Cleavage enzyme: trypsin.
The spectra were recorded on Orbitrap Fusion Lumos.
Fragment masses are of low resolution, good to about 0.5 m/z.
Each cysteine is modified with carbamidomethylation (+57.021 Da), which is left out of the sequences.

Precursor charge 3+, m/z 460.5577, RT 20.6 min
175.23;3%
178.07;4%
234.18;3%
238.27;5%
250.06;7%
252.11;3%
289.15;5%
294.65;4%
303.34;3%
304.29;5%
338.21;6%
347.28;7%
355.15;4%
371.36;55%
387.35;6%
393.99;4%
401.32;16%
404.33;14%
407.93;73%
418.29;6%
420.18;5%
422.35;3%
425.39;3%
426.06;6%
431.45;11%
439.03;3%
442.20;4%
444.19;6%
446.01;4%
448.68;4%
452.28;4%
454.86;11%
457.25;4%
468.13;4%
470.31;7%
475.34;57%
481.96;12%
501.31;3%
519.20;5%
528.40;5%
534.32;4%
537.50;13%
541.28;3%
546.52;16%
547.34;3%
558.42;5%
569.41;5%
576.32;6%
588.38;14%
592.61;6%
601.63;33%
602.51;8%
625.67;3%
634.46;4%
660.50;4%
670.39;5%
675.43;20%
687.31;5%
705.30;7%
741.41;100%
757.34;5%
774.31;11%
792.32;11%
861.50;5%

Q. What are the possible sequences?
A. CQETGESIATRK - very high

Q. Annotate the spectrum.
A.
y4	475.34
y6	675.43
y10(2+)	546.52
y3	404.33
y5	588.38
y10-H2O(2+)	537.50
y9(2+)	481.96
y8(2+)	431.45
b7-H2O	774.31
p-H2O(3+)	454.86
b7	792.32
b6	705.30
b3	418.29
b5	576.32
y6(2+)	338.21
b2	289.15
b4	519.20
y8	861.50
b6-H2O	687.31
y2	303.34